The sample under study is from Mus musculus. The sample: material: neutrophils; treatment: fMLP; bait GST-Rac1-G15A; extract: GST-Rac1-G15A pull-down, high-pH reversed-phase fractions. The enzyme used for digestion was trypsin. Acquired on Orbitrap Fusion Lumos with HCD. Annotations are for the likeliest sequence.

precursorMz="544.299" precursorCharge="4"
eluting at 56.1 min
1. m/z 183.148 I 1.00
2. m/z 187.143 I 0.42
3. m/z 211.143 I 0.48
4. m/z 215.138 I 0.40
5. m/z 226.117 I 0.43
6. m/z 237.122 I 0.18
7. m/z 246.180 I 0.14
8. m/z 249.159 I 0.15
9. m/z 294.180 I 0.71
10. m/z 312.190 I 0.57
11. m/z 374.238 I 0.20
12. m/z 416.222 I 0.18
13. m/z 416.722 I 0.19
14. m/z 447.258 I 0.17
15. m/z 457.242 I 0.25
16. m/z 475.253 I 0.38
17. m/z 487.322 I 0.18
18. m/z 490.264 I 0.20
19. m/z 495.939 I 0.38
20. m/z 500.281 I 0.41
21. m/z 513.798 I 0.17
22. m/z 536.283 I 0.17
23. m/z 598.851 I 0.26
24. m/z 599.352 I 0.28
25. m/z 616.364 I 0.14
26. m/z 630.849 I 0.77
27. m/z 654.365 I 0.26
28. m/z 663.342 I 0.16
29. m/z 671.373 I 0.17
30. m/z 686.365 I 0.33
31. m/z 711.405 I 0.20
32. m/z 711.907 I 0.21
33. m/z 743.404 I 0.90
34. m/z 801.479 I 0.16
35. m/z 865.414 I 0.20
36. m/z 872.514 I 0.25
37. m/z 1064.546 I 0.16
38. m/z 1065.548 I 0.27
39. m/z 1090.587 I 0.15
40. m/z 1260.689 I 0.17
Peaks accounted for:
| m/z | ion |
|---|---|
| 246.18 | y2 +VK |
| 374.24 | y4 +GA |
| 487.32 | y5 +I |
| 616.36 | y6 +E |
| 801.48 | y7 +K[+57.0215] |
| 872.51 | y8 +A |
| 1090.59 | y10 +AM[+15.9949] |
| 1260.69 | y12 +GL |
| 630.85 | y12++ |
| 743.40 | y14++ +PQ |
| 495.94 | y14+++ |
| 215.14 | b2 +LT |
| 312.19 | b3 +P |
| 598.85 | y12-CH4SO++ |
| 686.37 | y13-NH3++ |
| 711.41 | y14-CH4SO++ |
| 294.18 | b3-H2O |
| 671.37 | b6-H2O |
| 187.14 | a2 |
| 183.15 | internal PI-CO |
| 211.14 | internal PI |
| 226.12 | internal PQ |
| 475.25 | internal PITY |
| 599.35 | y12-CH4SO++ M+1 |
| 711.91 | y14-CH4SO++ M+1 |
Matches:
  LTPITYPQGLAM[+15.9949]AK[+57.0215]EIGAVK	90%
Modified residues: oxidation on M12 and carbamidomethylation on K14
Chemical formula: C98H164N24O29S
Calculated monoisotopic mass: 2173.1817 Da
Intensity explained: 75%
Bond coverage: 11 of 19
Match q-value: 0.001
From protein: Ras-related C3 botulinum toxin substrate 1 (Rac1, P63001)
Protein's organism: Mus musculus
Observed mass: 2173.167 Da
Order not fixed by the main ion series: L1-T2, I4-Y6, P7-Q8, G9-L10, A11-M12, G17-A18, V19-K20